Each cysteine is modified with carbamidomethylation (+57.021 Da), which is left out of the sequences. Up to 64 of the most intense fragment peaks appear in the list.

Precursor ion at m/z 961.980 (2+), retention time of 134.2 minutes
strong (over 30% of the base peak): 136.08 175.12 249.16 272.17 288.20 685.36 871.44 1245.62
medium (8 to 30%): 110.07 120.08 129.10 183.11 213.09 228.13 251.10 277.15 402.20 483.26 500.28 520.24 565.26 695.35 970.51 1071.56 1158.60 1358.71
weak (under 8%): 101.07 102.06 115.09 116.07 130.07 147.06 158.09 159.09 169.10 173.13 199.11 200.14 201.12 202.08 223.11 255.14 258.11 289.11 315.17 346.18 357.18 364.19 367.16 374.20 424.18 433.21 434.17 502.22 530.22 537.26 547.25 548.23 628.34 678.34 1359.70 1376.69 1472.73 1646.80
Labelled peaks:
101.07: imm Q
136.08: imm Y
158.09: y1-NH3
159.09: imm W
173.13: int IS-CO
175.12: y1
183.11: int IS-H2O
200.14: int NI-CO
201.12: int IS
202.08: int SN
213.09: int PD
223.11: int YS-CO
228.13: int NI
249.16: a2
251.10: int YS
277.15: b2
288.20: y2
289.11: int SSN
315.17: int SNI
346.18: b3-H2O
364.19: b3
402.20: int SSNI
433.21: b4-H2O
483.26: y4-NH3
500.28: y4
537.26: a5
547.25: b5-H2O
548.23: b5-NH3
565.26: b5
628.34: y5
678.34: b6
685.36: y6
871.44: y7
970.51: y8
1071.56: y9
1158.60: y10
1245.62: y11
1358.71: y12
1472.73: y13
1646.80: y15
Leading candidate: IYSSNISSTVWGQPDIR
Match confidence: 0.99
Mods: none
Matched intensity: 74%
From protein: Cis-aconitate decarboxylase (ACOD1, A6NK06)
Observed mass: 1921.945 Da
Residues the ladder does not order: I1-Y2, P14-D15

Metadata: This one is from Homo sapiens. The sample: material: peripheral blood mononuclear cells; treatment: inflammatory stimulation plus dexamethasone; extract: cytoplasmic proteins. The digest was prepared with trypsin. The experiment used HCD for fragmentation.